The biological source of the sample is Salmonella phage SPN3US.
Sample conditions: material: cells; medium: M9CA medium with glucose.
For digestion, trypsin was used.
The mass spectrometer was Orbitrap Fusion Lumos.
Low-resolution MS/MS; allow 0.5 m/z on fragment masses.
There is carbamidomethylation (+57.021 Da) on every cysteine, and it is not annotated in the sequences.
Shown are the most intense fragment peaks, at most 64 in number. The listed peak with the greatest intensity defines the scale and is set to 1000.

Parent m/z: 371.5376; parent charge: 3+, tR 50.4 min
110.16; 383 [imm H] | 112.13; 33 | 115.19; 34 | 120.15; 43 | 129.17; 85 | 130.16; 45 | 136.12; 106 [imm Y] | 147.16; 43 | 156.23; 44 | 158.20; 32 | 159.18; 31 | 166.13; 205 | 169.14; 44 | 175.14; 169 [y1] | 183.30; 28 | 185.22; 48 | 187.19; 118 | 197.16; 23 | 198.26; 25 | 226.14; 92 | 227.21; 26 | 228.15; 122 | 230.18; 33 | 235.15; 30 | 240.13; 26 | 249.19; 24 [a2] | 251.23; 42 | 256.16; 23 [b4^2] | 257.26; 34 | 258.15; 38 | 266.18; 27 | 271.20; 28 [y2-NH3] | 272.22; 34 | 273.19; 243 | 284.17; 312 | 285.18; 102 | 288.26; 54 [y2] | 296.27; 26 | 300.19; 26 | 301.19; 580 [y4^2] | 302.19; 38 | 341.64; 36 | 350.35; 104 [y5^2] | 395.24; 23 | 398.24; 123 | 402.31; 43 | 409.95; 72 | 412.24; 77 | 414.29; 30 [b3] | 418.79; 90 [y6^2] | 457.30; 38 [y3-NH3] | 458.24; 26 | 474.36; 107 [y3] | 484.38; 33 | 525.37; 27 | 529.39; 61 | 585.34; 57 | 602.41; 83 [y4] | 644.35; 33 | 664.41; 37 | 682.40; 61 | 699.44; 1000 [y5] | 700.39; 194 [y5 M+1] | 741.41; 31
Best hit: IYHPQWLR
Match probability: 0.99
Runners-up: none in contention
Modifications: none
Elemental formula: C54H77N15O11
Mass error: -1.6 ppm
Cleavages seen: 6 of 7
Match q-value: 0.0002
Measured neutral mass: 1111.591 Da
Order not shown by the fragments: I1-Y2